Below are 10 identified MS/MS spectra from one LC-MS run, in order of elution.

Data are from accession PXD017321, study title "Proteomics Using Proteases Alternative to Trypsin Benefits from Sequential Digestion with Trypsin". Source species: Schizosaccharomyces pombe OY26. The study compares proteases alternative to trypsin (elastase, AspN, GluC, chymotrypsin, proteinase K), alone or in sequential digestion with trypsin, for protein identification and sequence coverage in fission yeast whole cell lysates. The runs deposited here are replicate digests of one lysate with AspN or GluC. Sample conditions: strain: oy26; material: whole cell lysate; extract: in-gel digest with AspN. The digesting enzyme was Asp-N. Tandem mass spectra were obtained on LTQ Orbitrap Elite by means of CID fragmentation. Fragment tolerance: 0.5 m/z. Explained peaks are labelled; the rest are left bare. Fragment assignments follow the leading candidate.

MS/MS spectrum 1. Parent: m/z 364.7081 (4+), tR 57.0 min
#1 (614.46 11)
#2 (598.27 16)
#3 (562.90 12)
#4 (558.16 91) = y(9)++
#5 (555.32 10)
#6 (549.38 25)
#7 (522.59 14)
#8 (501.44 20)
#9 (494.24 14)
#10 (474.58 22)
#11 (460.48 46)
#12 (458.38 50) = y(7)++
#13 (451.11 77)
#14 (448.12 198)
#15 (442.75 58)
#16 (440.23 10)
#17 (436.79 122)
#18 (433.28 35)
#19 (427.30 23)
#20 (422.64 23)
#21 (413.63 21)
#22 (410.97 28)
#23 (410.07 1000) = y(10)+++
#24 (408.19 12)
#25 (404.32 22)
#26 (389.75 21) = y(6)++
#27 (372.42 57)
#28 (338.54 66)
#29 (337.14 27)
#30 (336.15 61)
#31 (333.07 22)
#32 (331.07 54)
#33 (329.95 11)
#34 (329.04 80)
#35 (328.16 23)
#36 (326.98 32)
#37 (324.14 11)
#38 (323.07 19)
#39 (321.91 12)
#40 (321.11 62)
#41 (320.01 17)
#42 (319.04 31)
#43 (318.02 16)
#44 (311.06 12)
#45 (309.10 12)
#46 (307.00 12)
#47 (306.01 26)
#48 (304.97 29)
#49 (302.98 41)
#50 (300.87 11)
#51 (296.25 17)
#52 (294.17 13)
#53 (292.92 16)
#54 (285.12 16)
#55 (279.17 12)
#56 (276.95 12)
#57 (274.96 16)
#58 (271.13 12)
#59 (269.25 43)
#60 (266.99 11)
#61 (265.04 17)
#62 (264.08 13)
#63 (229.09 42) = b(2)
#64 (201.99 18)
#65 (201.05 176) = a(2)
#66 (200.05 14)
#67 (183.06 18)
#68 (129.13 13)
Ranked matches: {"DLIAKHHFYAKI": 0.99}

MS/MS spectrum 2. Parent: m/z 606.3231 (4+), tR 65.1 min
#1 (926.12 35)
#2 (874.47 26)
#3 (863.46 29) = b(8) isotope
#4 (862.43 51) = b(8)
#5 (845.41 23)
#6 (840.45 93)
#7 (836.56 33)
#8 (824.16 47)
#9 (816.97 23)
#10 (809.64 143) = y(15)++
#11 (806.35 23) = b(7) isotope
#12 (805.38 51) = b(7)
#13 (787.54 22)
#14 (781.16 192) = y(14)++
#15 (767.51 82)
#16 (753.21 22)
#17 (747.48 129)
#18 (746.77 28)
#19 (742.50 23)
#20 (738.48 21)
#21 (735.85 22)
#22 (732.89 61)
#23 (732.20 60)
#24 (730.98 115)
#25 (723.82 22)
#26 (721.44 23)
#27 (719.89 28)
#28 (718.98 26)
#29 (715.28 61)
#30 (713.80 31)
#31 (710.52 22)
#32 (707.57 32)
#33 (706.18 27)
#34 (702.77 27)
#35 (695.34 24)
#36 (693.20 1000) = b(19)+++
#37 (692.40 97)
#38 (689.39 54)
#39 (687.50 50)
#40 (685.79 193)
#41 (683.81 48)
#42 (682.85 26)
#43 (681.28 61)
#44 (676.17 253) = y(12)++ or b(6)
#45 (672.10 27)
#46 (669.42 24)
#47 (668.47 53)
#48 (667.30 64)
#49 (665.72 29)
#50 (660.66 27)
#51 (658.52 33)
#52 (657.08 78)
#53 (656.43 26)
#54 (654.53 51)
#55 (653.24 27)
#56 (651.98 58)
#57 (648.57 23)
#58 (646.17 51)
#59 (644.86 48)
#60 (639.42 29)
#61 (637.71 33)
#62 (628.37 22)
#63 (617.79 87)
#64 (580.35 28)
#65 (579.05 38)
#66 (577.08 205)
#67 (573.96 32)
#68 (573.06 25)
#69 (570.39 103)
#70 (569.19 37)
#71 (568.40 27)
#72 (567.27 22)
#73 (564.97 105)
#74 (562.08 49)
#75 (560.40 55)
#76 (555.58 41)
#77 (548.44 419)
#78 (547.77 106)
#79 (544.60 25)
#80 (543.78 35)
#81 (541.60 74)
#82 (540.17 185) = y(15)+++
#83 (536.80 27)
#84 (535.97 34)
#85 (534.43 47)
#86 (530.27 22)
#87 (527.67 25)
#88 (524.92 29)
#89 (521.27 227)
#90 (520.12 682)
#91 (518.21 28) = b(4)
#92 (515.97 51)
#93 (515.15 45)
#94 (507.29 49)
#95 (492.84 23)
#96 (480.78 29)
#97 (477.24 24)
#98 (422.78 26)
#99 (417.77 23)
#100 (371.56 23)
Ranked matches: {"DRVFGTEGPLFNEQGKISTKAK": 0.99}

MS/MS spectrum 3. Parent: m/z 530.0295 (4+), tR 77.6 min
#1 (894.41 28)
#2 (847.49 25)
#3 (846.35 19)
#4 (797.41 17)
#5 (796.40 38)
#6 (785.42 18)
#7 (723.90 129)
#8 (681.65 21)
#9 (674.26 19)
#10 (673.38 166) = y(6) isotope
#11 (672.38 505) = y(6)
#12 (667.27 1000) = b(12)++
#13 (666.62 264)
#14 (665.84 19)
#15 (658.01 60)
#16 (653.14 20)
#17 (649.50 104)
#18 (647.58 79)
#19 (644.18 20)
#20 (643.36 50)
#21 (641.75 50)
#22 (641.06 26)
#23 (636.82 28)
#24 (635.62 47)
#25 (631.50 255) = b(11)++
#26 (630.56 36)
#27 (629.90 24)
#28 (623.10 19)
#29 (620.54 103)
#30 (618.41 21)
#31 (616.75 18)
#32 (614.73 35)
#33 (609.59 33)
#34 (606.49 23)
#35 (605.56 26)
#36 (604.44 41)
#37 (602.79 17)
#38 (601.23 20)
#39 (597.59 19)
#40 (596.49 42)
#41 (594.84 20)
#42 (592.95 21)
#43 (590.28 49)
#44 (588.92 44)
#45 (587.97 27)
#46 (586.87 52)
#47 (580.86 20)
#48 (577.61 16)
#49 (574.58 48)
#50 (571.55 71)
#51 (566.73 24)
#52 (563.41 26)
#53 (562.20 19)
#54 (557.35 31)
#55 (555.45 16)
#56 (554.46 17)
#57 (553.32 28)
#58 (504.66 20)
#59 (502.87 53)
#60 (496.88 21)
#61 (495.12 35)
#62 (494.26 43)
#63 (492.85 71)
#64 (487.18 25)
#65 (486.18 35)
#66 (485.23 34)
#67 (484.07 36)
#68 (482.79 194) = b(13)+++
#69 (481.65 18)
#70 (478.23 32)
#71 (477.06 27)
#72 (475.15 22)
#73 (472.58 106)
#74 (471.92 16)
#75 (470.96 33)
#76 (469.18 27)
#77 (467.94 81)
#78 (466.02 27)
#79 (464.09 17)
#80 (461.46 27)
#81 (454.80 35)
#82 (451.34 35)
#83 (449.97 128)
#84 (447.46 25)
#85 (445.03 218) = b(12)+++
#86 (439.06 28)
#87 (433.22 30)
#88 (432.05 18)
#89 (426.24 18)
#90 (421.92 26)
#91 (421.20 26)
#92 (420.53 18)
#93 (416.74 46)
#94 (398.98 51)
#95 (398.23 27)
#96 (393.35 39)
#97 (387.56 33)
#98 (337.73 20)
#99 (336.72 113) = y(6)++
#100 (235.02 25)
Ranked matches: {"DDRHQLGIPDNALPETVVK": 0.99}

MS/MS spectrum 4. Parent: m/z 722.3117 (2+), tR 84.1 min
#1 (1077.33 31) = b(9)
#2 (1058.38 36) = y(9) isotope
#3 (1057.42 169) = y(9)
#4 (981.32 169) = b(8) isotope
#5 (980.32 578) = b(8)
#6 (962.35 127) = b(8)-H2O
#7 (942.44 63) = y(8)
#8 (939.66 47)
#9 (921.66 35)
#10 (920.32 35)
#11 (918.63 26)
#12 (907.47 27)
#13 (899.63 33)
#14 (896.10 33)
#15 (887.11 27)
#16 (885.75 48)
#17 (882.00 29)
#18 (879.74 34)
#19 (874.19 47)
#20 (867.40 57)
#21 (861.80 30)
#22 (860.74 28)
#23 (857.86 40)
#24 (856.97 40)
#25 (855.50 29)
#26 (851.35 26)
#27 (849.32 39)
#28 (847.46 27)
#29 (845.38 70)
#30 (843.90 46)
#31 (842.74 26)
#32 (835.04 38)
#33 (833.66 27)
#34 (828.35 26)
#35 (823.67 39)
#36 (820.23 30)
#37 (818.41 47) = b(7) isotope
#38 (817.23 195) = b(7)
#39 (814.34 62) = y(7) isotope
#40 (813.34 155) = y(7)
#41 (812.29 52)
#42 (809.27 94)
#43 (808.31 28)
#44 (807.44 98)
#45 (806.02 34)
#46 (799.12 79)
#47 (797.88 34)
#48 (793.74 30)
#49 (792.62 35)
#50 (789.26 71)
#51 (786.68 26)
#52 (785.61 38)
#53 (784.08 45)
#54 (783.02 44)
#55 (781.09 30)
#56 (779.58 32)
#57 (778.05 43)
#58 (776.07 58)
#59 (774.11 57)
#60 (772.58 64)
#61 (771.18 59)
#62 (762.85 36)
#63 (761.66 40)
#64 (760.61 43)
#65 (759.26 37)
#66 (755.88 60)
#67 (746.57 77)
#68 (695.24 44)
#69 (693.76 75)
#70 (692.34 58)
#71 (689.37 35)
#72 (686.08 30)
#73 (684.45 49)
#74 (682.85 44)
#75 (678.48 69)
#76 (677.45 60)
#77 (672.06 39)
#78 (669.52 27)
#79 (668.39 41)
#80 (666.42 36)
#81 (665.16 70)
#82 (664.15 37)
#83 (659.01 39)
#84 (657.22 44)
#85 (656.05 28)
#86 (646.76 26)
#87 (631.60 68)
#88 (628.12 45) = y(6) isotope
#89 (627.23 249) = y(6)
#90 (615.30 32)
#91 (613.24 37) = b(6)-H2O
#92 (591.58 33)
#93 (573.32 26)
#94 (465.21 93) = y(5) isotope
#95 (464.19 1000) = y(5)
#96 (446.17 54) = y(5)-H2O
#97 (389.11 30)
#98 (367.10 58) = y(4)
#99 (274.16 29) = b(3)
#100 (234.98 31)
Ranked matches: {"DSAIDEWYPPGHG": 0.99}

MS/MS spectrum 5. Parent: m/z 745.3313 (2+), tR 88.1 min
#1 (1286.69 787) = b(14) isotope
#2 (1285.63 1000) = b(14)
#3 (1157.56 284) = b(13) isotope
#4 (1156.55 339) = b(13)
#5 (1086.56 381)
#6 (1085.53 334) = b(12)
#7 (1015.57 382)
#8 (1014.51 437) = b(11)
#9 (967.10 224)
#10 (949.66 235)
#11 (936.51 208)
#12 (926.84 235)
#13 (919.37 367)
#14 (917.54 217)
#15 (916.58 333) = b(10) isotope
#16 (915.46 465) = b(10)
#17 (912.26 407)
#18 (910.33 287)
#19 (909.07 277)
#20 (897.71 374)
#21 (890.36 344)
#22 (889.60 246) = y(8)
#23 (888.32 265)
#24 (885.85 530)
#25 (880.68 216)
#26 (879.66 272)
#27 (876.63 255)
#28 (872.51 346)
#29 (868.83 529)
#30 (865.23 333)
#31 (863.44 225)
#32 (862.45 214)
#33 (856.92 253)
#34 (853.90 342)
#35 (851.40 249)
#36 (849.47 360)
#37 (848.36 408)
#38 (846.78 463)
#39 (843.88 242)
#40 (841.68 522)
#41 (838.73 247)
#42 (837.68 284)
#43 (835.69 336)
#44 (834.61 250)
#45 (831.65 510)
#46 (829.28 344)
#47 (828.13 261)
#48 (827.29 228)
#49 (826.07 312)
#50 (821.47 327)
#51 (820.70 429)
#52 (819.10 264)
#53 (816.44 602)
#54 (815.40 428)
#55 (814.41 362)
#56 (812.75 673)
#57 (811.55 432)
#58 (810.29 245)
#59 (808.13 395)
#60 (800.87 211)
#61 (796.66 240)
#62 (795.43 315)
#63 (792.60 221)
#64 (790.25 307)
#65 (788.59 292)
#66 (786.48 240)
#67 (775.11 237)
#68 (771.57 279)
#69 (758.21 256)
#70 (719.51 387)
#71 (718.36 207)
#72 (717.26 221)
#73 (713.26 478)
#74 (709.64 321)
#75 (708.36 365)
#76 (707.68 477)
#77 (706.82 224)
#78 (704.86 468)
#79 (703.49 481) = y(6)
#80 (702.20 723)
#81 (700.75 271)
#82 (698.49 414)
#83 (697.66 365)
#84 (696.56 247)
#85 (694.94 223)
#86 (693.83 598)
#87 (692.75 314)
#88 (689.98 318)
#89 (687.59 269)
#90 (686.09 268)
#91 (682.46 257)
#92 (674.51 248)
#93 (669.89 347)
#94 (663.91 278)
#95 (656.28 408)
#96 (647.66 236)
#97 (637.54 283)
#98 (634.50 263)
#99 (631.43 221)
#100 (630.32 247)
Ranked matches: {"DVGNGSAEGQVAAEW": 0.90}

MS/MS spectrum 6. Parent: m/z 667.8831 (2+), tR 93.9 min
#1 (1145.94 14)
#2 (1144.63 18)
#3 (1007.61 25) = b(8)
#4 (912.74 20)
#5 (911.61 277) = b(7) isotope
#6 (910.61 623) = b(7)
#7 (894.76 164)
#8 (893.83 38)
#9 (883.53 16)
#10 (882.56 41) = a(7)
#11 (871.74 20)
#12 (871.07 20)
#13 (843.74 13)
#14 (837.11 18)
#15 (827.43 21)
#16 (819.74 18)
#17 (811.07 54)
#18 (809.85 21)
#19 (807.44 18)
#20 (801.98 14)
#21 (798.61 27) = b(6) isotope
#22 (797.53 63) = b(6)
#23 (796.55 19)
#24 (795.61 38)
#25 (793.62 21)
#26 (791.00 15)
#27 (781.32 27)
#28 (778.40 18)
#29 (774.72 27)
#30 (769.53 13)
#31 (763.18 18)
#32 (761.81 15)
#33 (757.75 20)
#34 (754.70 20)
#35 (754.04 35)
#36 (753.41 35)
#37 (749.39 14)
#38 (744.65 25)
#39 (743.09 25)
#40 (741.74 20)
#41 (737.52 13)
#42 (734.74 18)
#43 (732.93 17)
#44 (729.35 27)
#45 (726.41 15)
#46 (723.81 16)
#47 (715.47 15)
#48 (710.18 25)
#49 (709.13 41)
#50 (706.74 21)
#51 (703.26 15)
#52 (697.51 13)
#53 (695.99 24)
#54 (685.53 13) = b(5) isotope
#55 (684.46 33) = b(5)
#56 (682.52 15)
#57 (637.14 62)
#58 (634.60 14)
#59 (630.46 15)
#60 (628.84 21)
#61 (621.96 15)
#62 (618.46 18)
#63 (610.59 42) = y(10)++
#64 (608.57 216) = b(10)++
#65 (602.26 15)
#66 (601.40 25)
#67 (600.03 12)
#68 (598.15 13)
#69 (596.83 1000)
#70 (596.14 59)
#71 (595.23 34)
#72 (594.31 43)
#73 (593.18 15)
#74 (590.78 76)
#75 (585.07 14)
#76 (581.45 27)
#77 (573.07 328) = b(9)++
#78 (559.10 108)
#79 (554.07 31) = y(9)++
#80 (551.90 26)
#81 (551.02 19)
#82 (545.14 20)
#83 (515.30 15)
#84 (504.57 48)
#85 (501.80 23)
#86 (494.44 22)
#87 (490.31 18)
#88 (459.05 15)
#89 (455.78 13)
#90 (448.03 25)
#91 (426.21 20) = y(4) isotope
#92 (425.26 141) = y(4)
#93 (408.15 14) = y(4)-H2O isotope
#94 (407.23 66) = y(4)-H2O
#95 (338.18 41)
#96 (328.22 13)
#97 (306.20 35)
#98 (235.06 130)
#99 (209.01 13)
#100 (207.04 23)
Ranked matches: {"DIWLRIIPHAT": 0.99}

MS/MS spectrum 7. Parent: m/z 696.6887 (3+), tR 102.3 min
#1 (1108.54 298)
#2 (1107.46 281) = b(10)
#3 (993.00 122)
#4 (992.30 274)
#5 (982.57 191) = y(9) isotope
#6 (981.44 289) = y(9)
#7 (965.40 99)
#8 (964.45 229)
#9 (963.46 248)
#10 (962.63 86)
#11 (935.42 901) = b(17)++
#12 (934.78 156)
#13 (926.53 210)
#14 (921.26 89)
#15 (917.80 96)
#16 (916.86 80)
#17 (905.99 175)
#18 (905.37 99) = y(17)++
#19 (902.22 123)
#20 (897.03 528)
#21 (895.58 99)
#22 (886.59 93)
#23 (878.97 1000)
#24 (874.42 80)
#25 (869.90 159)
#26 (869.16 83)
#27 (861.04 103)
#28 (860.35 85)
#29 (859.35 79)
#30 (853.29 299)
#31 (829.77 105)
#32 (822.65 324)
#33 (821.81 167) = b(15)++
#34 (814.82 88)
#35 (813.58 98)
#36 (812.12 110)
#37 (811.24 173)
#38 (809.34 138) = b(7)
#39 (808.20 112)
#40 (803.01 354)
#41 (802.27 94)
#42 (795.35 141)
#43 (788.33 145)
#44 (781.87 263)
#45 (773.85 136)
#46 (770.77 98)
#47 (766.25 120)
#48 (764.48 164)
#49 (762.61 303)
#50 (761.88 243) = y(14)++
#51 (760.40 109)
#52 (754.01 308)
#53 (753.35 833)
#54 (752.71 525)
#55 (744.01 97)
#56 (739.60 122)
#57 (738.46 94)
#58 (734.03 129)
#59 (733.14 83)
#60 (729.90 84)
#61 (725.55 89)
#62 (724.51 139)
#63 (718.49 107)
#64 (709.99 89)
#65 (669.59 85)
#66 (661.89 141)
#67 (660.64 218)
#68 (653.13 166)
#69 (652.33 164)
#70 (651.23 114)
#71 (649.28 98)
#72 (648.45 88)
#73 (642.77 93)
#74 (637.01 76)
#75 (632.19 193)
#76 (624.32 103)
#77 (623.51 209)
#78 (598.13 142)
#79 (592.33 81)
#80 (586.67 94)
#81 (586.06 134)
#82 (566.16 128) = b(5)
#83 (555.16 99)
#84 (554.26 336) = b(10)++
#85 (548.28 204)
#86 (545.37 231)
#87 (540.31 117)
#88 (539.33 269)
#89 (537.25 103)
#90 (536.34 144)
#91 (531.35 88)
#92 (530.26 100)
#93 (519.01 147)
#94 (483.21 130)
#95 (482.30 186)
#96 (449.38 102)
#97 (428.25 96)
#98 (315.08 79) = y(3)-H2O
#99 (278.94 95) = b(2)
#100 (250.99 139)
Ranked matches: {"DYSTVGWRAAPNPNILLNS": 0.99}

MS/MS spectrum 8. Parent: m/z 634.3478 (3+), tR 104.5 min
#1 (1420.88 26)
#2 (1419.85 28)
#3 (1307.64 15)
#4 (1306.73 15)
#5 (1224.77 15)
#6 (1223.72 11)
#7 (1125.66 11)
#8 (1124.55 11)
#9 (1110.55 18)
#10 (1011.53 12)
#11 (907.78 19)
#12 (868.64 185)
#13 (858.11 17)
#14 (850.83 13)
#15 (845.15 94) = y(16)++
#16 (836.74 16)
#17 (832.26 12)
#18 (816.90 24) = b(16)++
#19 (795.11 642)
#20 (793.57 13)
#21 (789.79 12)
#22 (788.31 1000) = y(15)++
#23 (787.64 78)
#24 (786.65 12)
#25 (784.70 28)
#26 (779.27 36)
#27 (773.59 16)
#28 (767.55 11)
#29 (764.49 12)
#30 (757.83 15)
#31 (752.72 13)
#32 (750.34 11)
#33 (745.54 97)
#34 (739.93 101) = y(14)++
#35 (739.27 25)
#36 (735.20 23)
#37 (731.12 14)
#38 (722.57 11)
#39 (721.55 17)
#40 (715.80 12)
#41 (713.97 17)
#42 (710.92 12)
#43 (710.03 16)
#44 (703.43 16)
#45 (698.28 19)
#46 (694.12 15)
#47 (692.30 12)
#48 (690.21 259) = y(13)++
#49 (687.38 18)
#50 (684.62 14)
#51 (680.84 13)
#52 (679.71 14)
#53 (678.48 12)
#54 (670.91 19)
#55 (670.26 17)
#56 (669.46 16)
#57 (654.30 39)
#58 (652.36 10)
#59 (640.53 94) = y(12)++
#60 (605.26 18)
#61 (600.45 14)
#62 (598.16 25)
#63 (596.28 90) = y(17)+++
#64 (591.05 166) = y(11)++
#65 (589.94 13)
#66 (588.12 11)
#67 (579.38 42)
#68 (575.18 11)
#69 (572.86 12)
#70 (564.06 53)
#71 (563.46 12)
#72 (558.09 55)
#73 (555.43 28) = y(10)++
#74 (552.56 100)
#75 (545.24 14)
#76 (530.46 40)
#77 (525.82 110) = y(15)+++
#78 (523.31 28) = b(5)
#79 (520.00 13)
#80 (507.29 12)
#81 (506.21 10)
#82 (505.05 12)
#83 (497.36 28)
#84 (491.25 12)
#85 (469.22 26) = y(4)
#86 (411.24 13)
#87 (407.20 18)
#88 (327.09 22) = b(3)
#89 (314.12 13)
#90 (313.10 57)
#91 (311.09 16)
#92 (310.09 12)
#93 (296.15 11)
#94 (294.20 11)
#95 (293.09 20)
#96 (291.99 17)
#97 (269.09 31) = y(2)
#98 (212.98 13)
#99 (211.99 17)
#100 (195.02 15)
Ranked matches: {"DPNPVVVANAVRSLAEIH": 0.99}

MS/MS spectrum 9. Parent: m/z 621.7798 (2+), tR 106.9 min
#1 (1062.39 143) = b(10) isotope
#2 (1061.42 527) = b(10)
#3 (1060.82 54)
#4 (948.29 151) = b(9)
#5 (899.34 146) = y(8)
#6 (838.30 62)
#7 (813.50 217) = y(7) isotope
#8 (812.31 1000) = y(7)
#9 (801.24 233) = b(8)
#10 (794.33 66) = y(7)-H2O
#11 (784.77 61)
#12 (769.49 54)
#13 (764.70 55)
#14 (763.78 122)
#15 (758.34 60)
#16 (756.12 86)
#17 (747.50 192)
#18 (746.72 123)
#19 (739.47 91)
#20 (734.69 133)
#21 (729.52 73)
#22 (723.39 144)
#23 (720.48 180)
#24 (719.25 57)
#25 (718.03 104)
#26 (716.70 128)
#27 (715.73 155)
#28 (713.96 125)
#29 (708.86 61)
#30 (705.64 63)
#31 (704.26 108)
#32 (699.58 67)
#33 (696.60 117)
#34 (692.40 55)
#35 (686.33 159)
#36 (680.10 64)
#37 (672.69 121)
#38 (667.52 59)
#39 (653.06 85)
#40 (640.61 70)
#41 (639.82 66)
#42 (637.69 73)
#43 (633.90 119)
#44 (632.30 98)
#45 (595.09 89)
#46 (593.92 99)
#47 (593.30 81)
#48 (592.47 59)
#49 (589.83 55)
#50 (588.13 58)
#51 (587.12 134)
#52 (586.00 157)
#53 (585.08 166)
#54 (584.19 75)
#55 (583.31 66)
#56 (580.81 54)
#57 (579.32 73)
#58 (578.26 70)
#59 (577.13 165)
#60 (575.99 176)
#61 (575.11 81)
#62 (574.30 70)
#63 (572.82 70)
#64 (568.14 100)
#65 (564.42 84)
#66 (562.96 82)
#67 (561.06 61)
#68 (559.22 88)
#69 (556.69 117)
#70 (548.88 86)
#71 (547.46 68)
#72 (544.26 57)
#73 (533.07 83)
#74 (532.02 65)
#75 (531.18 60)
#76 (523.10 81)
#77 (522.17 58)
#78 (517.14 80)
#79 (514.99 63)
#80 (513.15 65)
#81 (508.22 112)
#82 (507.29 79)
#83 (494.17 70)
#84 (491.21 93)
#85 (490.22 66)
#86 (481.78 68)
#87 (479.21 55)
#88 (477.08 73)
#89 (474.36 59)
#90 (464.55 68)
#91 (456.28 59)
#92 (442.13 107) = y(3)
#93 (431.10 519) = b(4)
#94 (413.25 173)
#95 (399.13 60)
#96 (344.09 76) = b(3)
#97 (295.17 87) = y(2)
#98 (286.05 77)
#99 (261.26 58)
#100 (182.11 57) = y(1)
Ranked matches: {"DDLSPSGEFLY": 0.99}

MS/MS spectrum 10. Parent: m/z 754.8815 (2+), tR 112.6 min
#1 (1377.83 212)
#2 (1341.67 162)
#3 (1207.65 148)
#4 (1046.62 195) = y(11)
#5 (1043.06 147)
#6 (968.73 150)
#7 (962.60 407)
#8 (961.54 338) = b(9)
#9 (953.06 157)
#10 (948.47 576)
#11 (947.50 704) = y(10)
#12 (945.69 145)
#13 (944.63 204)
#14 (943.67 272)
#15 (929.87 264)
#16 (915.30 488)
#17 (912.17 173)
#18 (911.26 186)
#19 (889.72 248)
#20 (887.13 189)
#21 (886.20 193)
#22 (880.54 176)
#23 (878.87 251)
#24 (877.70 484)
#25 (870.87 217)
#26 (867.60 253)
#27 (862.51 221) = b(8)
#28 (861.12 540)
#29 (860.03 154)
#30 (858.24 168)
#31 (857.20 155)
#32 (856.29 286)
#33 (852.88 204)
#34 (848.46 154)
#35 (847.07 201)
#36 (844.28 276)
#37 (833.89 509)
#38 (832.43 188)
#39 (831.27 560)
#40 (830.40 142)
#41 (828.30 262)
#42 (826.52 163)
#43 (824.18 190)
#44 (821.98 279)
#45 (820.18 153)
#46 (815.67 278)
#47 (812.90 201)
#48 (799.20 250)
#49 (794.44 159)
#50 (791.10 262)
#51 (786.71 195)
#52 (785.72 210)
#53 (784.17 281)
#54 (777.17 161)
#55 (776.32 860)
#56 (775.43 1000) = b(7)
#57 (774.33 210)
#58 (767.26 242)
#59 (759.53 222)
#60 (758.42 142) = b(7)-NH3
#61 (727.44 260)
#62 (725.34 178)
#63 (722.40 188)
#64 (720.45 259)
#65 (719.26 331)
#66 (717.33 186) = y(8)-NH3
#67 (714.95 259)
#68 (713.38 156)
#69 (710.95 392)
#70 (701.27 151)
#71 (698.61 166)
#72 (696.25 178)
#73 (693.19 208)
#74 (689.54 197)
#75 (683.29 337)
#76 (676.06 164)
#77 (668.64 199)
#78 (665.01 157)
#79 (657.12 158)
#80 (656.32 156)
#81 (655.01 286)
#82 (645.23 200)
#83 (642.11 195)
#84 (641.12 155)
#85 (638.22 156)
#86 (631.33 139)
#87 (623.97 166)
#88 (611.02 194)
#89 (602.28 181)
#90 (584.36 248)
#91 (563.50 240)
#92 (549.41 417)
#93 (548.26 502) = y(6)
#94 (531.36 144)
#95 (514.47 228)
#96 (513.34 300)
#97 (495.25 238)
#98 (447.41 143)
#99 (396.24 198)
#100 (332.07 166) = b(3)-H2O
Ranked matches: {"DFSLVNVSVTGSVAN": 0.95}